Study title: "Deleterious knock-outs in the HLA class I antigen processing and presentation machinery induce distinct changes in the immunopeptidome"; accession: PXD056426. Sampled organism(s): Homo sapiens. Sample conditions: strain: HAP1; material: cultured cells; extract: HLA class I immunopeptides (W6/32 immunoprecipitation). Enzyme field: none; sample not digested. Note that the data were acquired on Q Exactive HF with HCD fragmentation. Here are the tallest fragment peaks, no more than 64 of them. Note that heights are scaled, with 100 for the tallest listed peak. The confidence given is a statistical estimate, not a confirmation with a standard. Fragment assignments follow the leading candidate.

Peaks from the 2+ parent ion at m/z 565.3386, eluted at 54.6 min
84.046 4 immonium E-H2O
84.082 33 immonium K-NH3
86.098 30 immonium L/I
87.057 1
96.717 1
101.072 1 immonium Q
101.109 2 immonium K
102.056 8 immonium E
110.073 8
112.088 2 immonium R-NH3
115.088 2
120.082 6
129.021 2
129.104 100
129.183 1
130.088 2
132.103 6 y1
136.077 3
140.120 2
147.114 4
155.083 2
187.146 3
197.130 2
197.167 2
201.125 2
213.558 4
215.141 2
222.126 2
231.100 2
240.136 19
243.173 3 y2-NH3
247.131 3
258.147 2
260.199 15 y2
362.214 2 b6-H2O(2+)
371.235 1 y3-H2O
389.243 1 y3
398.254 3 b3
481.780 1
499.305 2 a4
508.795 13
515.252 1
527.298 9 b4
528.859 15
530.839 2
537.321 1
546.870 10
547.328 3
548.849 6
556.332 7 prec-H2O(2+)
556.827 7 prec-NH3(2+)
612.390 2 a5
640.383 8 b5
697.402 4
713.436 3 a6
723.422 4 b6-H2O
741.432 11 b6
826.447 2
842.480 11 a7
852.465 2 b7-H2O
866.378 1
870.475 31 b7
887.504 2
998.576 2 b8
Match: RLQELTEKL
Estimated probability: 99%
Modifications: none; Precursor error: +10.9 ppm; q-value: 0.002; Protein match: T-complex protein 11-like protein 2 (TCP11L2, Q8N4U5); Position in protein: 328-336; Taxon: Homo sapiens; Observed mass: 1128.663 Da; Order taken from the database: R1-Q3